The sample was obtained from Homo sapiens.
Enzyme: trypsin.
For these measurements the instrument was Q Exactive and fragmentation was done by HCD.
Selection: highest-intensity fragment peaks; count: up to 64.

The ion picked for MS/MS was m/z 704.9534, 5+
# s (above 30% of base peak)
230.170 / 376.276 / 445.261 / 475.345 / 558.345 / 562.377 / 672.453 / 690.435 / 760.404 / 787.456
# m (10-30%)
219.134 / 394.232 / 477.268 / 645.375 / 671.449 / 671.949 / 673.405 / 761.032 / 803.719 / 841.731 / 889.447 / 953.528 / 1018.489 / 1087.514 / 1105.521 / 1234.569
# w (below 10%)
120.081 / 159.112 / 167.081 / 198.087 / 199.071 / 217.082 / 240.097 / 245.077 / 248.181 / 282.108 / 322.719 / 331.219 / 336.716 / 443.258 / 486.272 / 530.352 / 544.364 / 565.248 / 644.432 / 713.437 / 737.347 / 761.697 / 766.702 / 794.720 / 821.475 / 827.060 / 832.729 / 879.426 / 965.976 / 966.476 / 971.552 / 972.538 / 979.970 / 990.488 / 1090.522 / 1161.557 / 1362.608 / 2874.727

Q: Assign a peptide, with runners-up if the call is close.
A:
1. (tmt)-TNISDEESEQATEM(ox)LVHNAQNLMQSVK(tmt) 0.95

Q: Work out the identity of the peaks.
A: 199.071 is internal ES-H2O; 217.082 is internal ES; 230.170 is tag ion; 245.077 is internal DE; 331.219 is b1; 336.716 is y4-H2O++; 376.276 is y1; 445.261 is b2; 475.345 is y2; 530.352 is a3; 544.364 is y3-H2O; 558.345 is b3; 562.377 is y3; 645.375 is b4; 673.405 is y4-NH3; 690.435 is y4; 760.404 is b5; 821.475 is y5; 889.447 is b6; 990.488 is a7; 1018.489 is b7; 1087.514 is b8-H2O; 1105.521 is b8; 1234.569 is b9